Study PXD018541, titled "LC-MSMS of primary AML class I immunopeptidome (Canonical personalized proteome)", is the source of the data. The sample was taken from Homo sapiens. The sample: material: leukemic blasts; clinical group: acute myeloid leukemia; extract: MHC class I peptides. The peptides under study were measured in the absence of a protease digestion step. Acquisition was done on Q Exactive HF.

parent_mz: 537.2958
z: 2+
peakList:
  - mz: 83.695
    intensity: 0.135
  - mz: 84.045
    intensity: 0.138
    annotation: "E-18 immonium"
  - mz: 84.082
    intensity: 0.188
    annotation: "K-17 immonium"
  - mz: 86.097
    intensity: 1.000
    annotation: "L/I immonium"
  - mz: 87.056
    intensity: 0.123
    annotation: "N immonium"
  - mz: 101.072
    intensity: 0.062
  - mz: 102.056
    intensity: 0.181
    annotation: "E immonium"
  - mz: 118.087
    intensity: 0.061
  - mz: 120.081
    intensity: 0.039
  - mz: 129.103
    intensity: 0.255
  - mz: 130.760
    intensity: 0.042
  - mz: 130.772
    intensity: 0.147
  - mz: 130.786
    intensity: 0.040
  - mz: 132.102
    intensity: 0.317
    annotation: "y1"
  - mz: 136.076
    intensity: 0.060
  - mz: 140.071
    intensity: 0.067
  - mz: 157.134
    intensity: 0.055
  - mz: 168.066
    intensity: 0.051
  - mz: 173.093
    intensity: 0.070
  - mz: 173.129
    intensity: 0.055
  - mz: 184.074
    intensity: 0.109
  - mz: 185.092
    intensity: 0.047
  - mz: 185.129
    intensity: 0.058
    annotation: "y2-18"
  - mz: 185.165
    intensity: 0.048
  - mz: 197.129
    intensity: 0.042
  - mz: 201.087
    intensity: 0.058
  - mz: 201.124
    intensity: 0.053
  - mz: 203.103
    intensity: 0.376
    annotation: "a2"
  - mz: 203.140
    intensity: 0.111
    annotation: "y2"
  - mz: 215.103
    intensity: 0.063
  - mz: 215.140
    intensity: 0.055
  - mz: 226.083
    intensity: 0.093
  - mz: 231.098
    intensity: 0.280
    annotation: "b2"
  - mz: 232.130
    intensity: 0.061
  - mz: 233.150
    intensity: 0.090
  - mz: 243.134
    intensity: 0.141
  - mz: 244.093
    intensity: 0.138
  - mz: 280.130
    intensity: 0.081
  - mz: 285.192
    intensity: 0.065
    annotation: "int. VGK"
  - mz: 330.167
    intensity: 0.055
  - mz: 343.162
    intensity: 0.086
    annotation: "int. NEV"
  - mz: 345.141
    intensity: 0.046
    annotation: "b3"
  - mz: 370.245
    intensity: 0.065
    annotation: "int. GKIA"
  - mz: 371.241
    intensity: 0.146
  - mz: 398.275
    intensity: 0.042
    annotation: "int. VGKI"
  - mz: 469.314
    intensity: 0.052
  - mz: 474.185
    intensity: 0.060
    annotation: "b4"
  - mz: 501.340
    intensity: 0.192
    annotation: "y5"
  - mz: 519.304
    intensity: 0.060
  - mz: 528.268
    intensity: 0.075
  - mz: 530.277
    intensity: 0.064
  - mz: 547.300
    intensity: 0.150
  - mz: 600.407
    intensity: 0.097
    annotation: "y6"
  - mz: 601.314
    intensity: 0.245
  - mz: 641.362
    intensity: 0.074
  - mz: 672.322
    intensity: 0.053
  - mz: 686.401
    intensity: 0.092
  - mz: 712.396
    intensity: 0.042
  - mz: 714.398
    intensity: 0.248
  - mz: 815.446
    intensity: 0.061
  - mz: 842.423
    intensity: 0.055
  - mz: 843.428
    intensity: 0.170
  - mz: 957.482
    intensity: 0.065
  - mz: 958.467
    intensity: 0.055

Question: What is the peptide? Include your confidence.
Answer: TENEVGKIAL (0.99)

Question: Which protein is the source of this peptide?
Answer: Death-inducer obliterator 1 (DIDO1, Q9BTC0), residues 695 to 704.

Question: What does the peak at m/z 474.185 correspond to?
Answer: m/z 474.185, ion b4, the first 4 residues (TENE), charge 1+.

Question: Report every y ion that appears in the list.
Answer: y1, y2, y5 and y6.